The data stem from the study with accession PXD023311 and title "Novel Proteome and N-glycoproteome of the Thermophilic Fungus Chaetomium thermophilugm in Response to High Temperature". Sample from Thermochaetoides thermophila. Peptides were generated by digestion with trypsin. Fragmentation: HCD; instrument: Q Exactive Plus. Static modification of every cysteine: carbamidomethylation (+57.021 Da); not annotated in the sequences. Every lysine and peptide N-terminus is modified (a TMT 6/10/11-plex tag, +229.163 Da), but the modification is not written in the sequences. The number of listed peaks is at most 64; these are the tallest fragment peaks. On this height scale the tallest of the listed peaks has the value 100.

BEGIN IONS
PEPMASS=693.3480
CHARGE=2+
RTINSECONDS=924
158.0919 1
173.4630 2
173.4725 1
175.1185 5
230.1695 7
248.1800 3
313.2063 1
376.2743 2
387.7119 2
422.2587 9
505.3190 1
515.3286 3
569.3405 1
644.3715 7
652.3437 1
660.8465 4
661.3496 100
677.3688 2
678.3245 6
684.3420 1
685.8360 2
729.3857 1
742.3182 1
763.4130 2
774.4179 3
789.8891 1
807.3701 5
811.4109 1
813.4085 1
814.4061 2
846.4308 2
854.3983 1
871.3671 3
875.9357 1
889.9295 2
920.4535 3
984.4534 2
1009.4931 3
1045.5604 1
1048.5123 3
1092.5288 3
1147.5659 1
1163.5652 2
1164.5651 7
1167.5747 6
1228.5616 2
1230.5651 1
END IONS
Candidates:
- M(ox)YSDEIQVR: probable, 90%
Theoretical neutral mass: 1384.6860 Da | Share of listed intensity explained: 68% | Cleavages seen: 6 of 8 | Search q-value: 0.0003 | Protein match: General negative regulator of transcription subunit 1 (CTHT_0042750, G0SAL9) | Observed mass: 1384.681 Da | Order not shown by the fragments: S3-D4, Q7-V8
Peak annotations:
y1: 175.1185
y4: 515.3286
y5: 644.3715
y7: 846.4308
y8: 1009.4931
b5: 871.3671
b6: 984.4534
y1-NH3: 158.0919
b4-CH4SO: 678.3245
b5-CH4SO: 807.3701
b6-CH4SO: 920.4535
b7-CH4SO: 1048.5123
precursor-CH4SO²⁺: 661.3496
precursor-H2O²⁺: 684.3420
whole tag: 230.1695